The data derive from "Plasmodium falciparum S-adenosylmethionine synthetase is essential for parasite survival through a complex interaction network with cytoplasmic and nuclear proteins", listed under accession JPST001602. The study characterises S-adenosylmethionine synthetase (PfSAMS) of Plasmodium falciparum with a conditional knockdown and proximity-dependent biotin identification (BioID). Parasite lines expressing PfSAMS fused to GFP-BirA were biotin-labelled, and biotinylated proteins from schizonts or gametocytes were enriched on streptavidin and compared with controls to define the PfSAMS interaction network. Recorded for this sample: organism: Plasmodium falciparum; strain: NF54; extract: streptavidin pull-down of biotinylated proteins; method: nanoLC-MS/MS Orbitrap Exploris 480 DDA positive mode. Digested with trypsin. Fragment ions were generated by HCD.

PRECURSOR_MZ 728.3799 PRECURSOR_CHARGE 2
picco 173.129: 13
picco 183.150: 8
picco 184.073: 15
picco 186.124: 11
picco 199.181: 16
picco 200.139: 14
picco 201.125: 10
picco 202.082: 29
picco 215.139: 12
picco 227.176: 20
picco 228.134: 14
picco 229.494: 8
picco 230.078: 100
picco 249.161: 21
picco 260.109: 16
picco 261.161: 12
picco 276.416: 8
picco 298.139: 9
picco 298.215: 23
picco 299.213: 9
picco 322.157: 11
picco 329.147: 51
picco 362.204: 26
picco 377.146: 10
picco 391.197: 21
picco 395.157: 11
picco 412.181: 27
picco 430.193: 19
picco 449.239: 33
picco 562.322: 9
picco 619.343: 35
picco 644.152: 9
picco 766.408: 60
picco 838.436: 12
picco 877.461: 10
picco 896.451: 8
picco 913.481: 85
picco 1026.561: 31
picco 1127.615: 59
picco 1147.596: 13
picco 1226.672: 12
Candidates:
* NDVTLFFGLSGTGK, probability 0.99
Chemical formula: C66H102N16O21
Theoretical neutral mass: 1454.7405 Da
Error: +3.2 ppm
Bond coverage: 9 of 13
Observed mass: 1454.745 Da
Explained peaks: y4+ = 362.204; y5+ = 449.239; y6+ = 562.322; y7+ = 619.343; y8+ = 766.408; y9+ = 913.481; y10+ = 1026.561; y11+ = 1127.615; y12+ = 1226.672; b2+ = 230.078; b3+ = 329.147; b4+ = 430.193; y2-H2O+ = 186.124; y9-NH3+ = 896.451; b4-H2O+ = 412.181; a2+ = 202.082; internal-VT-CO = 173.129; internal-VT = 201.125; internal-TL = 215.139; internal-LF = 261.161